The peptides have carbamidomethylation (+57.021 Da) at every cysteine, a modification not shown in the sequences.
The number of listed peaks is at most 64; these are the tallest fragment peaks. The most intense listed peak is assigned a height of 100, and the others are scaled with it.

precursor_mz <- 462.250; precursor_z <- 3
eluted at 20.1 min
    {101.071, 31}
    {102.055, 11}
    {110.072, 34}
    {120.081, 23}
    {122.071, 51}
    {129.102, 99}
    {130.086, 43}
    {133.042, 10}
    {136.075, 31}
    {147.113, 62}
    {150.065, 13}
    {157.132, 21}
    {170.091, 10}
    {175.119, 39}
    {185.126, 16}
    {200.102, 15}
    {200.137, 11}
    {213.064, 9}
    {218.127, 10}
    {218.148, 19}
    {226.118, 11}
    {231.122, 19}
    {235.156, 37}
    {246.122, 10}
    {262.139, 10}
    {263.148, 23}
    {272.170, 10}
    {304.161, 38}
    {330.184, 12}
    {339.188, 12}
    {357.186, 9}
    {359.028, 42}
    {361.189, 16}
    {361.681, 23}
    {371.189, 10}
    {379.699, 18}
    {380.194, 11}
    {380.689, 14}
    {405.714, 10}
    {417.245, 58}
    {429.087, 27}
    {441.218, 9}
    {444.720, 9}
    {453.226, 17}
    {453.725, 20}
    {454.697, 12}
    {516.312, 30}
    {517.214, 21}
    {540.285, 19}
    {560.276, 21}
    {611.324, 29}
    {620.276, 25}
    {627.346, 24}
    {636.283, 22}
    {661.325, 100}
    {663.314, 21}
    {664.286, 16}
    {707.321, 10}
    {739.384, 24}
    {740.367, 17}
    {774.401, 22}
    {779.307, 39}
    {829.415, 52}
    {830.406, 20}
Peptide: KHQISM[+15.9949]QVAQAK
Estimated probability: 90%
PTMs: oxidation on M6
Chemical formula: C58H101N19O18S
From protein: 1-acyl-sn-glycerol-3-phosphate acyltransferase delta (Agpat4, Q8K4X7)
Protein positions: 184-195
Organism: Mus musculus
What each peak is: 101.071 [Q immonium], 110.072 [H immonium], 129.102 [y1-H2O], 130.086 [y1-NH3], 147.113 [y1], 200.137 [y2-H2O], 218.148 [y2], 371.189 [b6(2+)], 417.245 [y4], 516.312 [y5], 627.346 [y6-NH3]
Probably mixed in: LAQAVHER, 2+, precursor 462.26. Ions: 175.119 [y1], 185.126 [b2], 304.161 [y2], 441.218 [y3], 540.285 [y4], 611.324 [y5], 739.384 [y6]

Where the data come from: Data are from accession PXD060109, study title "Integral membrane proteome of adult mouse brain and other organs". Sampled organism(s): Mus musculus. Proteolysis: trypsin.